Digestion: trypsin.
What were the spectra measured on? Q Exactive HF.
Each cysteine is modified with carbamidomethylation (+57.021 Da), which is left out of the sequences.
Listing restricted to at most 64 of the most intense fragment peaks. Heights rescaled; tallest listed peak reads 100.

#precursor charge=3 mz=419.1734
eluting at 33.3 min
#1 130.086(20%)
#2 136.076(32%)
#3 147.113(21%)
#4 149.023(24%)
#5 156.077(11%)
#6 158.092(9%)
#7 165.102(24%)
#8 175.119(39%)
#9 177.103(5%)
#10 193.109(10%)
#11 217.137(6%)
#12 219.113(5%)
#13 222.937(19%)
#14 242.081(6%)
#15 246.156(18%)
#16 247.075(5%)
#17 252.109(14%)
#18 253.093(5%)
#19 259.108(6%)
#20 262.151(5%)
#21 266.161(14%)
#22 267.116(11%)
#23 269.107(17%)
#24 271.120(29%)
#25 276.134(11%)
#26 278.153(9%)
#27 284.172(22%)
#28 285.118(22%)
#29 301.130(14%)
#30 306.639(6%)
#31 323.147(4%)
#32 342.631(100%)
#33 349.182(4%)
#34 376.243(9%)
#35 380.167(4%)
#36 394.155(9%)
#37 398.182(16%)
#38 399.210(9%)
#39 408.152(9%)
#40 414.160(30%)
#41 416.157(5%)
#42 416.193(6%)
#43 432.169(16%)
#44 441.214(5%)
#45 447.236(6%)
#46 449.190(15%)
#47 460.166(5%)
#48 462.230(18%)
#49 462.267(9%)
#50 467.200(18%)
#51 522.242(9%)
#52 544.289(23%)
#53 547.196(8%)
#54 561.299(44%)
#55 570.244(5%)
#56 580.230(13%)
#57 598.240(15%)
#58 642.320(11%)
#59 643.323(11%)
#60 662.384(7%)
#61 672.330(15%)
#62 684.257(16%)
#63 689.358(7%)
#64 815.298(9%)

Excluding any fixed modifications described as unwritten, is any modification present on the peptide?
No, there is none to report.

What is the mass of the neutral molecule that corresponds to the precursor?
The calculation (m/z − 1.00728) × 3 returns 1254.498 Da.

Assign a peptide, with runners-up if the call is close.
HMYHDMYMK
Reliability: confident

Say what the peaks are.
147.113 -> y_1; 278.153 -> y_2; 441.214 -> y_3; 269.107 -> b_2; 432.169 -> b_3; 285.118 -> b_4^2+; 684.257 -> b_5; 342.631 -> b_5^2+; 815.298 -> b_6; 408.152 -> b_6^2+; 130.086 -> y_1-NH3; 414.160 -> b_3-H2O; 416.157 -> internal-YHD; 547.196 -> internal-MYHD; 136.076 -> imm(Y)